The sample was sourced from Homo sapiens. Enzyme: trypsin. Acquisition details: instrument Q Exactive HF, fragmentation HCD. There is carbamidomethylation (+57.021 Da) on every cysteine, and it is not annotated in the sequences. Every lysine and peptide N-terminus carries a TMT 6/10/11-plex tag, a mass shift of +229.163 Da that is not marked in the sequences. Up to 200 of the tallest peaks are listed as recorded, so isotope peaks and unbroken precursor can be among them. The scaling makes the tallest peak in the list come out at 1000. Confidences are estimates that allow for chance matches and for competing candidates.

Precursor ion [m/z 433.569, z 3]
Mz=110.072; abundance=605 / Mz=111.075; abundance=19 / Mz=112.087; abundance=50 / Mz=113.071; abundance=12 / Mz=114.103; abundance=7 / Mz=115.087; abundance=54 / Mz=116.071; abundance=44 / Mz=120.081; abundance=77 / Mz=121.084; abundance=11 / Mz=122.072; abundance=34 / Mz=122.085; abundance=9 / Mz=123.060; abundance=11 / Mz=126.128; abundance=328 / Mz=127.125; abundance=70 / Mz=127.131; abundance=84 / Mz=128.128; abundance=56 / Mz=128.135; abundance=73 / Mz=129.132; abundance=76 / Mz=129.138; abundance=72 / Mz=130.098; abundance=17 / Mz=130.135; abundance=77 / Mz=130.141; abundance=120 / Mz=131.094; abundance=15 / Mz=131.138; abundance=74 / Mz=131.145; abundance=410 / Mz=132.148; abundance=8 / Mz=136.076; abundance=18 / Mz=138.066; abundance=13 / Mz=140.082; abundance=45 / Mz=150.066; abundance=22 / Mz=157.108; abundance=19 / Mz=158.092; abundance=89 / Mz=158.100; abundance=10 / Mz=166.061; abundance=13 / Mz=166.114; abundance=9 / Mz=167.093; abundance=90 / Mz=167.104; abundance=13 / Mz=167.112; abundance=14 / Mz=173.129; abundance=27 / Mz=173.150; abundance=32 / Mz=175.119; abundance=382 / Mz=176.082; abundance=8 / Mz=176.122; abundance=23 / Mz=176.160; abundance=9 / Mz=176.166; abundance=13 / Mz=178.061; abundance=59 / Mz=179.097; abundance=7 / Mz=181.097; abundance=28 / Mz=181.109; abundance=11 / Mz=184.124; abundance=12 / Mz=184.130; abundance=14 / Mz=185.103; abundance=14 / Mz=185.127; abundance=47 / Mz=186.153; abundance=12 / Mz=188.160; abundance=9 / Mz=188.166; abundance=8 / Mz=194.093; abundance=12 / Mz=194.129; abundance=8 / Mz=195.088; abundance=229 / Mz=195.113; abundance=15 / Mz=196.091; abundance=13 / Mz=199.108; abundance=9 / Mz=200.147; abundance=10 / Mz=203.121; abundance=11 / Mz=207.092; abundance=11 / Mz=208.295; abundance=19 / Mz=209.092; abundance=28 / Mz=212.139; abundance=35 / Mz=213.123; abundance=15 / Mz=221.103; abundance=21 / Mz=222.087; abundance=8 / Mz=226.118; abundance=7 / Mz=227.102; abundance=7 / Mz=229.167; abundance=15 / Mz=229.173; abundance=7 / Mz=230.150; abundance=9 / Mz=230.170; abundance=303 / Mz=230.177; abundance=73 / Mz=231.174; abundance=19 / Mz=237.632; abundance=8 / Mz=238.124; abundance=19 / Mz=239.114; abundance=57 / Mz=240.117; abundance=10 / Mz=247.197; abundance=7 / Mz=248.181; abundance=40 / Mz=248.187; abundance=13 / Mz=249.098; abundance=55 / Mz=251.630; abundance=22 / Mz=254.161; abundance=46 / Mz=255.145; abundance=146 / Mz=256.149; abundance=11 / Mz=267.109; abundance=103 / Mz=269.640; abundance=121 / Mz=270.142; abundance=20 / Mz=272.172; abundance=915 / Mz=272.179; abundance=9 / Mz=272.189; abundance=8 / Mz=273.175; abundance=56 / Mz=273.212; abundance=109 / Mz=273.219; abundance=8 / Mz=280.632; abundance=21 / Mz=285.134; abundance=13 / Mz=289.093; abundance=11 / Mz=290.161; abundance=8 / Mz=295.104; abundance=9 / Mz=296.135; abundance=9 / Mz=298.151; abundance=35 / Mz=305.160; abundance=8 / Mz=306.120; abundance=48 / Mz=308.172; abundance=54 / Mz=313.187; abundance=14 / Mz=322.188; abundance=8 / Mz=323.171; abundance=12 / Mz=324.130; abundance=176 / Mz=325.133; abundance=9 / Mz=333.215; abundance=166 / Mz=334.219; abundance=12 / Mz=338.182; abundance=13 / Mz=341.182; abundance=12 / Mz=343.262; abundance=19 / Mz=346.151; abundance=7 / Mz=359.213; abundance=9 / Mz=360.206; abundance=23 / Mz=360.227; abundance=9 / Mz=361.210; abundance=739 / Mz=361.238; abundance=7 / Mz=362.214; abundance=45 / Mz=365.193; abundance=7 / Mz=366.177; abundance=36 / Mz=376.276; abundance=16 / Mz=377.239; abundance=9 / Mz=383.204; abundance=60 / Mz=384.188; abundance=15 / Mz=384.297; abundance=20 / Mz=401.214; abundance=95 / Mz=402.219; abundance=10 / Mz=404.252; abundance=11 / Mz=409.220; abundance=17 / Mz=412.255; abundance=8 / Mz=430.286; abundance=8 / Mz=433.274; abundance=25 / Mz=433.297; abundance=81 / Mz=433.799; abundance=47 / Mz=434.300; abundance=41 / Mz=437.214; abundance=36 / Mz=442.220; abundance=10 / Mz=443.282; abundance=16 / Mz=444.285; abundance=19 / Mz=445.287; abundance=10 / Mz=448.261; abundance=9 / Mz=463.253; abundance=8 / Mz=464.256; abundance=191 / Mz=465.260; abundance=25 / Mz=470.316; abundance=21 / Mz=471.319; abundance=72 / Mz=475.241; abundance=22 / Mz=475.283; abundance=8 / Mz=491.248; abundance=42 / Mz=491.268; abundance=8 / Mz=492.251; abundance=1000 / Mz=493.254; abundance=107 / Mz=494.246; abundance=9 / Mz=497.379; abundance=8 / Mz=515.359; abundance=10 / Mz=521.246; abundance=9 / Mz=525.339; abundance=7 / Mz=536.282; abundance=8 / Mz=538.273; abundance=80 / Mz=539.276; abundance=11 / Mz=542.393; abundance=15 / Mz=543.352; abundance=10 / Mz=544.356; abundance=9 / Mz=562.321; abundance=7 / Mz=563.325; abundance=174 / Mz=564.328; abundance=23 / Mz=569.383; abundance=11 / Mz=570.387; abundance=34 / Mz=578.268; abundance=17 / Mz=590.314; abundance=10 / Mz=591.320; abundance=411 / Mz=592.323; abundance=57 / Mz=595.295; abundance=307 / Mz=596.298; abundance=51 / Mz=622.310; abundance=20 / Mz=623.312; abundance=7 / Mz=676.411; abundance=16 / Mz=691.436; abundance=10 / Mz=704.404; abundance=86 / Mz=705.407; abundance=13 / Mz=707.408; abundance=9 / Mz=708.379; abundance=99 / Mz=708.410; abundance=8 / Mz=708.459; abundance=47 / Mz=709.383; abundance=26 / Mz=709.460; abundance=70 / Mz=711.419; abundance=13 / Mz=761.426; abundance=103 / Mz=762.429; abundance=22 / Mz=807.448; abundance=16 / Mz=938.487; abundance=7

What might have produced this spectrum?
MMVLGHEPR (confidence 99%)

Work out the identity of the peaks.
110.07 imm. H, 111.08 imm. H+i, 112.09 imm. R-17, 126.13 reporter ion, 127.13 reporter ion, 127.13 reporter ion, 128.13 reporter ion, 128.14 reporter ion, 129.13 reporter ion, 129.14 reporter ion, 130.14 reporter ion, 130.14 reporter ion, 131.14 reporter ion, 131.15 reporter ion, 132.15 reporter ion+i, 157.11 y1-18, 158.09 y1-17, 167.09 int GH-28, 175.12 y1, 176.12 y1+i, 195.09 int GH, 196.09 int GH+i, 199.11 int EP-28, 209.09 int EP-18, 227.10 int EP, 230.17 whole tag, 231.17 whole tag+i, 239.11 int HE-28, 240.12 int HE-28+i, 249.10 int HE-18, 254.16 y2-18, 255.15 y2-17, 256.15 y2-17+i, 267.11 int HE, 269.64 y4(2+), 270.14 y4(2+)+i, 272.17 y2, 273.18 y2+i, 298.15 y5(2+), 306.12 int GHE-18, 308.17 int LGH, 324.13 int GHE, 325.13 int GHE+i, 333.22 a1, 334.22 a1+i, 361.21 b1, 362.21 b1+i, 383.20 y3-18, 384.19 y3-17, 401.21 y3, 402.22 y3+i, 437.21 int LGHE, 464.26 a2, 465.26 a2+i, 492.25 b2, 493.25 b2+i, 521.25 y4-17, 538.27 y4, 539.28 y4+i, 563.33 a3, 564.33 a3+i, 578.27 y5-17, 591.32 b3, 592.32 b3+i, 595.30 y5, 596.30 y5+i, 676.41 a4, 704.40 b4, 705.41 b4+i, 708.38 y6, 709.38 y6+i, 761.43 b5, 762.43 b5+i, 807.45 y7, 938.49 y8

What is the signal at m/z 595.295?
m/z 595.295 is due to y5, that is, the last 5 residues (GHEPR), charge 1+.

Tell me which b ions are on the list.
b1, b2, b3, b4 and b5.

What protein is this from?
26S proteasome non-ATPase regulatory subunit 14 (PSMD14, O00487), residues 167 to 175.